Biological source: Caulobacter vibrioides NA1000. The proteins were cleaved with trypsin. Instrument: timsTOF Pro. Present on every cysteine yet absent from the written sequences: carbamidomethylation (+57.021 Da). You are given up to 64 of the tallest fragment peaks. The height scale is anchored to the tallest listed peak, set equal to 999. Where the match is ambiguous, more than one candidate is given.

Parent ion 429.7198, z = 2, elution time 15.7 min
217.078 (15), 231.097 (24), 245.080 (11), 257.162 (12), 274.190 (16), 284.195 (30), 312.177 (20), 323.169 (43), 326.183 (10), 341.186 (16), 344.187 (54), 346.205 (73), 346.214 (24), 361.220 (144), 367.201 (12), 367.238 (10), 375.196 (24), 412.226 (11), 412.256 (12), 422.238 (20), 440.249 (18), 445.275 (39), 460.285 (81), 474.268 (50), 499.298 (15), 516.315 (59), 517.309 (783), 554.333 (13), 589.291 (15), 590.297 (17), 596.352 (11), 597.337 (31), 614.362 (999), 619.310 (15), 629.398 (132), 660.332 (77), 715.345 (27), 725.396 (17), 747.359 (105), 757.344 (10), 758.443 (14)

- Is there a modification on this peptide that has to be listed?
  No, there is none to report.

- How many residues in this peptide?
  The peptide has 8 residues.

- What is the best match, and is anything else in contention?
  DEPGVSVR, 99%

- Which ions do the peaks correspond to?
  274.190,y2
361.220,y3
460.285,y4
517.309,y5
614.362,y6
245.080,b2
257.162,y2-NH3
344.187,y3-NH3
499.298,y5-H2O
596.352,y6-H2O
597.337,y6-NH3
725.396,y7-H2O
217.078,a2
440.249,internal PGVSV

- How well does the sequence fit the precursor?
  That is an error of +0.9 ppm, since the calculated m/z is 429.7194.

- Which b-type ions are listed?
  b2.

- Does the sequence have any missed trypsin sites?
  Count: 0.

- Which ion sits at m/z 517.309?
  That's y5 at m/z 517.309, in other words the last 5 residues (GVSVR), charge 1+.